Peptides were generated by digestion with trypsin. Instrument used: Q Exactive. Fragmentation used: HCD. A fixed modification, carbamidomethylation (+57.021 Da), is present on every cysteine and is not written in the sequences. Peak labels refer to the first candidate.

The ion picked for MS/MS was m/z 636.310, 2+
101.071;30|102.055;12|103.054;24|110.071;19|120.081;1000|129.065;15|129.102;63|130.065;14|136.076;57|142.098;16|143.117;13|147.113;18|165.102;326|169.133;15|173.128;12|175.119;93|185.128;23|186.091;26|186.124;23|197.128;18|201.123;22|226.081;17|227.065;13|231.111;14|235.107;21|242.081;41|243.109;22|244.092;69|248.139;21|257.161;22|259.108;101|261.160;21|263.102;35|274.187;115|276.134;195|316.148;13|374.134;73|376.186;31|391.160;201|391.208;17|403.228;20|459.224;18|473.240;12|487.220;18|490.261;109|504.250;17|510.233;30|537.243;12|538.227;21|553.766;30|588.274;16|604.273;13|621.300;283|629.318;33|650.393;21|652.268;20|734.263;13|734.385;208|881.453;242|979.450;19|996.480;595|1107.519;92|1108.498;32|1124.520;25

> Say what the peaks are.
y1 +R 175.119 | y2 +V 274.187 | y3 +E 403.228 | y4 +S 490.261 | y5 +M 621.300 | y6 +I 734.385 | y7 +F 881.453 | y8 +D 996.480 | b2 +FQ 276.134 | b3 +D 391.160 | b4 +F 538.227 | y2-NH3 257.161 | y5-NH3 604.273 | y8-NH3 979.450 | y9-NH3 1107.519 | y9-H2O++ 553.766 | b2-NH3 259.108 | b3-NH3 374.134 | a2 248.139 | a4 510.233 | DF-CO internal 235.107 | QD internal 244.092 | FI internal 261.160 | DF internal 263.102 | SEV internal 316.148 | DFI internal 376.186 | immonium Q 101.071 | immonium E 102.055 | immonium F 120.081

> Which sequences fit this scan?
FQDFIMSEVR
Estimated probability: 99%